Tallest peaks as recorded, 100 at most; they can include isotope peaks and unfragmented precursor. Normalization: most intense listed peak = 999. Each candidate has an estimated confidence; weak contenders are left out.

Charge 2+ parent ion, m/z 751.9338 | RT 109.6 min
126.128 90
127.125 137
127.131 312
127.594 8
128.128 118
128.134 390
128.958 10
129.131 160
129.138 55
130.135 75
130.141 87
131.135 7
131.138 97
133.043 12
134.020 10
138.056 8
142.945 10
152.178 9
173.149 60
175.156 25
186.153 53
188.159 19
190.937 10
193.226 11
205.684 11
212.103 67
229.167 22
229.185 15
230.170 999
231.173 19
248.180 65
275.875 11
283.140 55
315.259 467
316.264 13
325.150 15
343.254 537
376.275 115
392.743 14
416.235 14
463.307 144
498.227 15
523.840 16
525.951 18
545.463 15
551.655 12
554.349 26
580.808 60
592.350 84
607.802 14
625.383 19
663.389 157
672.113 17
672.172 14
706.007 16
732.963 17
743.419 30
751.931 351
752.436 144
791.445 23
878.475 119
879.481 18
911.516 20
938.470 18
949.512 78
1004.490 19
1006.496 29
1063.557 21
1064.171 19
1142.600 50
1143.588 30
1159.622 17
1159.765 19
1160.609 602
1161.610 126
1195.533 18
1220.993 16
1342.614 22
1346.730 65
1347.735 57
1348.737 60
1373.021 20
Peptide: [TMT6plex]-IPNASQAESK[TMT6plex] (99%)
Modified residues: a TMT 6/10/11-plex tag on the N-terminus and a TMT 6/10/11-plex tag on K10 | Chemical formula: C59[13C]8H113N15[15N]2O21 | Error: +1.6 ppm | Share of listed intensity explained: 86% | Backbone bonds with an ion: 9 of 9 | From protein: 14-3-3 protein zeta/delta (YWHAZ, P63104) | Position in protein: 106-115 | Organism: Homo sapiens | Measured neutral mass: 1501.853 Da | Cleavage: one end was not made by the enzyme | Order not shown by the fragments: none
Identified fragments: cleaved tag = 230.170, y9 = 1160.609, b1 = 343.254, a1 = 315.259, reporter = 128.134, precursor^2+ = 751.931, reporter = 127.131, reporter = 129.131, y4 = 663.389, precursor^2+ 13C = 752.436, y2 = 463.307, reporter = 127.125, y9 13C = 1161.610, y6 = 878.475, reporter = 128.128, y1 = 376.275, reporter = 131.138, reporter = 126.128, reporter = 130.141, y3 = 592.350, y7 = 949.512, reporter = 130.135, int(PN) = 212.103, y9^2+ = 580.808, int(PNA) = 283.140, reporter = 129.138, y9-H2O = 1142.600, y9-NH3 = 1143.588, precursor-NH3^2+ = 743.419, b3 = 554.349, y5 = 791.445, y8 = 1063.557, b7 = 911.516, b4 = 625.383, cleaved tag 13C = 231.173, y6 13C = 879.481, int(PNASQ) = 498.227, a1 13C = 316.264, reporter = 131.135

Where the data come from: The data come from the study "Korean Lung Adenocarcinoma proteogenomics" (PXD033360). Organism: Homo sapiens. Digestion enzyme: trypsin. Instrument = Q Exactive; fragmentation = HCD.